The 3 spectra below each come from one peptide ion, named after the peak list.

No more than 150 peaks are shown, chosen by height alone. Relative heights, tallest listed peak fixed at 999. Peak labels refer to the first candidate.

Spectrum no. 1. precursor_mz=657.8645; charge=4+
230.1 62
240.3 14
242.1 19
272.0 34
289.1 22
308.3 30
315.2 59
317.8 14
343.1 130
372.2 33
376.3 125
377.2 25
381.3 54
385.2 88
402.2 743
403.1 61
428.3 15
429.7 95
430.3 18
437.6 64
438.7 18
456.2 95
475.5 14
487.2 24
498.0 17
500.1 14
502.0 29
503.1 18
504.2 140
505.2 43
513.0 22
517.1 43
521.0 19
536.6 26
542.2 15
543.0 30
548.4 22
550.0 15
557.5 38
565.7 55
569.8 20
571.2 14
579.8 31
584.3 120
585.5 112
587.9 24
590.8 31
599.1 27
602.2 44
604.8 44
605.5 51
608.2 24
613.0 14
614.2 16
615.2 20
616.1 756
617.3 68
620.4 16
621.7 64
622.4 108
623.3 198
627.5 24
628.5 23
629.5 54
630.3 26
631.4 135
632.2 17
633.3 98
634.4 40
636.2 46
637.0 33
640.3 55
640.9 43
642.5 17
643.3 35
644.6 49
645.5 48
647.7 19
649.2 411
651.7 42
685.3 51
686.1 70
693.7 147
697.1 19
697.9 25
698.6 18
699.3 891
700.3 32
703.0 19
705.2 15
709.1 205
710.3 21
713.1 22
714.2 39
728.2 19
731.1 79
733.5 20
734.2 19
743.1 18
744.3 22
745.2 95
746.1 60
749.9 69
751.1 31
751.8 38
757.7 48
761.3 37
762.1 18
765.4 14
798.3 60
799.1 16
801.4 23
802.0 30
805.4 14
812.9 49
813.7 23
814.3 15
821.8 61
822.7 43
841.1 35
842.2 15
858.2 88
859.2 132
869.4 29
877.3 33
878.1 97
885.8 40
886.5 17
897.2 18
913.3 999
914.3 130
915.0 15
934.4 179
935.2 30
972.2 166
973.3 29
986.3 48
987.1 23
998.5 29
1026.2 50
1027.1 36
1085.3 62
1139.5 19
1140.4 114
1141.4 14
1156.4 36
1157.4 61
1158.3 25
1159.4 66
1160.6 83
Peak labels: a1 = 289.1; y1 = 376.3; y1 isotope = 377.2; b6++ = 429.7; y2 = 504.2; y2 isotope = 505.2; y3-NH3 = 616.1; y3 = 633.3; y3 isotope = 634.4; y9++ = 693.7; b5 = 745.2; b5 isotope = 746.1; y4 = 761.3; y4 isotope = 762.1; b6 = 858.2; b13++ = 878.1; b14++ = 934.4
Suggested sequence: (+229.16)-SDLSLIQQQQQQQLQEQK(+229.16)
Match probability: 99%
Chemical formula: C106[13C]8H192N30[15N]2O38
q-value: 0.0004
Protein match: Isoform 2 of Protein FAM171B (Fam171b, Q14CH0-2)
Neutral mass: 2627.429 Da

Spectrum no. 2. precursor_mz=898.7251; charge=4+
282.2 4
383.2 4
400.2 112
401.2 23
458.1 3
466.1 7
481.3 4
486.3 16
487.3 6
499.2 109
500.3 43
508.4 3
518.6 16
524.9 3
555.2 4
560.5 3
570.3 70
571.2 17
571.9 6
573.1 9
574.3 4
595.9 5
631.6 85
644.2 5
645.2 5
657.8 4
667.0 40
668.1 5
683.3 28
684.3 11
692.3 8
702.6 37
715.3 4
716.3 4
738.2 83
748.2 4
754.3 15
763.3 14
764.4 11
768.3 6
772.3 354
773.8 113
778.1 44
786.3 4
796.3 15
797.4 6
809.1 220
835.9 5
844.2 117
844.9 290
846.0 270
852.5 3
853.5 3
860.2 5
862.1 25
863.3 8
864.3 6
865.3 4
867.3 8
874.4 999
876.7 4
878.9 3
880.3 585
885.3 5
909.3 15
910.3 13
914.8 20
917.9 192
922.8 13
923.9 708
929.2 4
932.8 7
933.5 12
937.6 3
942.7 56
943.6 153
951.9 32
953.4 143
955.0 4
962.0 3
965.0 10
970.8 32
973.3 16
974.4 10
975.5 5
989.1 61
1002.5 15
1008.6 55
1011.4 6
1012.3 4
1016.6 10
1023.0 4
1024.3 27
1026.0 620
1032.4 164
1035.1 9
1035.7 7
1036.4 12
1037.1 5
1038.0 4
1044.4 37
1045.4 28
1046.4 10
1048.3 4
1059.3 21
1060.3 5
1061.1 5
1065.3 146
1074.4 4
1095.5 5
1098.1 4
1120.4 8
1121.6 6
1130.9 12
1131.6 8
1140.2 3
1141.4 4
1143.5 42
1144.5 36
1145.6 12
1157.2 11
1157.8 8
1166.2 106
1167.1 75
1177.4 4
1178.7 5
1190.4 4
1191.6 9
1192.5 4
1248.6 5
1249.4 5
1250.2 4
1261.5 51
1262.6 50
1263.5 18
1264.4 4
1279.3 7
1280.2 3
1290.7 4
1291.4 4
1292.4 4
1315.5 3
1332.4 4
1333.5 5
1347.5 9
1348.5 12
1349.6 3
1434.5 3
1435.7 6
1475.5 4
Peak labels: y4 = 400.2; y4 isotope = 401.2; y5 = 499.2; y5 isotope = 500.3; y6 = 570.3; y6 isotope = 571.2; y13++ or b11++ = 631.6; y7 = 683.3; y7 isotope = 684.3; b14++ = 738.2; y16++ = 772.3; b16++ = 809.1; y18++ = 874.4; b18++ = 880.3; y19++ = 917.9; b19++ = 923.9; b20++ = 951.9; y20++ = 953.4; y22++ = 1024.3; b21++ = 1026.0; b24++ or y26++ = 1166.2; b11 = 1261.5; b11 isotope = 1262.6
Suggested sequence: (+229.16)-TNSIC(+57.02)DGAAAAAAAAAAASGFPLAPEPAALLAVPGAR
Match probability: 90%
Chemical formula: C154[13C]4H256N43[15N]O49S
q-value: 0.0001
Protein match: F-box only protein 41 (Fbxo41, Q6NS60)
Neutral mass: 3590.871 Da

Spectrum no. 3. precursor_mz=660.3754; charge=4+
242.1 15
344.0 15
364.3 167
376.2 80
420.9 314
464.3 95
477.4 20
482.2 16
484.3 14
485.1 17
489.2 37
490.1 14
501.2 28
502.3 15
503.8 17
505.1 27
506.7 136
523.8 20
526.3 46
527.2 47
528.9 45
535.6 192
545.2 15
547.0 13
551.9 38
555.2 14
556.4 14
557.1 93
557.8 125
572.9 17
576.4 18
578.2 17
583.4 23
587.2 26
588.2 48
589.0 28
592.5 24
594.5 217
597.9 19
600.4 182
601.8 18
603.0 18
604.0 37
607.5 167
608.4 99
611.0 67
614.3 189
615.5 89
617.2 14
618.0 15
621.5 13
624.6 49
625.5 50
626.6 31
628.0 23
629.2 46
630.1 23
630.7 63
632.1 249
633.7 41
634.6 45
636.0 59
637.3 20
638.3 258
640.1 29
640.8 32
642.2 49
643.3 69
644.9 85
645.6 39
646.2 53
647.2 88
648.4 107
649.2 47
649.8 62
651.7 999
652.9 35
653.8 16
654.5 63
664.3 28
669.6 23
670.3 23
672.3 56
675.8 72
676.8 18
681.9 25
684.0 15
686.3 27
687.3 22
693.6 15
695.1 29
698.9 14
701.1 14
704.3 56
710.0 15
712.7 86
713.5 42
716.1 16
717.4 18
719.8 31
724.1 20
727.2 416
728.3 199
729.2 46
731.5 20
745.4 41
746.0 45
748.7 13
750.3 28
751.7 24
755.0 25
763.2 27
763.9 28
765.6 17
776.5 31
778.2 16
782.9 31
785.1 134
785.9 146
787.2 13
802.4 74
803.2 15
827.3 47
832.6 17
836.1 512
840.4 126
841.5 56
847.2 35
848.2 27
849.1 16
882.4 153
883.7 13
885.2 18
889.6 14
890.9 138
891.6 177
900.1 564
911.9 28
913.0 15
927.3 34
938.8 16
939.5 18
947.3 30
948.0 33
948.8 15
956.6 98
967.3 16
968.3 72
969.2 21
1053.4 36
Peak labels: b5++ = 364.3; b6++ = 420.9; y7++ = 464.3; b3 = 501.2; y9++ = 557.1; y4 = 588.2; y15+++ = 600.4; y10++ = 607.5; b4 = 614.3; b10-H2O++ = 647.2; b11++ = 712.7; b5 = 727.2; y13++ = 785.9; y14++ = 836.1; b6 = 840.4; b6 isotope = 841.5; y15-H2O++ = 890.9; y15++ = 900.1; y7 = 927.3; y16++ = 956.6
Suggested sequence: (+229.16)-IGTILIQTNQLTGEPELHYLR
Match probability: 99%
Chemical formula: C116[13C]4H197N30[15N]O35
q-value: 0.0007
Protein match: Uridine-cytidine kinase-like 1 (Uckl1, Q91YL3)
Neutral mass: 2637.472 Da

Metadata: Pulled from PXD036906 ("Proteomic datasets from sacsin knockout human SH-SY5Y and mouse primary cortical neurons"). Sample species: Mus musculus. Protease: trypsin. The spectra were recorded with CID fragmentation. Expect fragment mass errors of up to 0.5 m/z.